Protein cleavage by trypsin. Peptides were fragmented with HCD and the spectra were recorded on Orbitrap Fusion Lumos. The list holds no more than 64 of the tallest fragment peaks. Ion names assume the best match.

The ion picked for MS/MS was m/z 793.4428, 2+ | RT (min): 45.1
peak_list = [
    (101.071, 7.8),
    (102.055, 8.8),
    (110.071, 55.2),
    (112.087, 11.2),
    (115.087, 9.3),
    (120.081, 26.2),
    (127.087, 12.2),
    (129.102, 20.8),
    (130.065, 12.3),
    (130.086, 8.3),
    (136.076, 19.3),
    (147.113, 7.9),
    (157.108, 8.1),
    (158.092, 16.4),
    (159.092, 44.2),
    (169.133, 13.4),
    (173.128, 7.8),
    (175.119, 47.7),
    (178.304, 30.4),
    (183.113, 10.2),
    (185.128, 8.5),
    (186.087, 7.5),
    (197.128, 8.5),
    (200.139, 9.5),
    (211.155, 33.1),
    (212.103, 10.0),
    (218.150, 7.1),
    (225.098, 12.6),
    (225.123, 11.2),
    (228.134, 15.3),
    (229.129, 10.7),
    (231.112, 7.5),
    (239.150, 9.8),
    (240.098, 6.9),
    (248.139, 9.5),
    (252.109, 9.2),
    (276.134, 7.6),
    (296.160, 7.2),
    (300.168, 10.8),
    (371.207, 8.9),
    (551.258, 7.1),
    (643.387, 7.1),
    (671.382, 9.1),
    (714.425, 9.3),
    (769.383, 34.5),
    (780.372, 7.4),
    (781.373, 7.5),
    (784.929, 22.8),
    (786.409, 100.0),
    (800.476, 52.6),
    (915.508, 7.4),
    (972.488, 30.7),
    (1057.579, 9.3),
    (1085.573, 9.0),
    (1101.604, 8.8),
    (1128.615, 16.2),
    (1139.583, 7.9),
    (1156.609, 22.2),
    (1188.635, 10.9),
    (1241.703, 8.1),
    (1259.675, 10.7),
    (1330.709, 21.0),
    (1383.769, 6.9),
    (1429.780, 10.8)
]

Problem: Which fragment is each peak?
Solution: 175.12 = y(1) +R; 800.48 = y(7); 915.51 = y(8) +D; 1101.60 = y(10) +SV; 1188.64 = y(11) +S; 1259.68 = y(12) +A; 1330.71 = y(13) +A; 1429.78 = y(14) +V; 671.38 = b(7); 786.41 = b(8) +D; 972.49 = b(9) +W; 1085.57 = b(10) +L; 1156.61 = b(11) +A; 157.11 = y(1)-H2O; 158.09 = y(1)-NH3; 229.13 = y(2)-NH3; 300.17 = y(3)-NH3; 239.15 = b(2)-NH3; 769.38 = b(8)-NH3; 1139.58 = b(11)-NH3; 643.39 = a(7); 1057.58 = a(10); 1128.62 = a(11); 784.93 = p-NH3++; 185.13 = LA internal; 371.21 = WLA internal; 112.09 = imm. R-NH3; 159.09 = imm. W

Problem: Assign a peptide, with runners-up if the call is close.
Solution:
#1 RVAASSVDWLAIAAR [confident]

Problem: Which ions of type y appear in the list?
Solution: y1, y7, y8, y10, y11, y12, y13 and y14.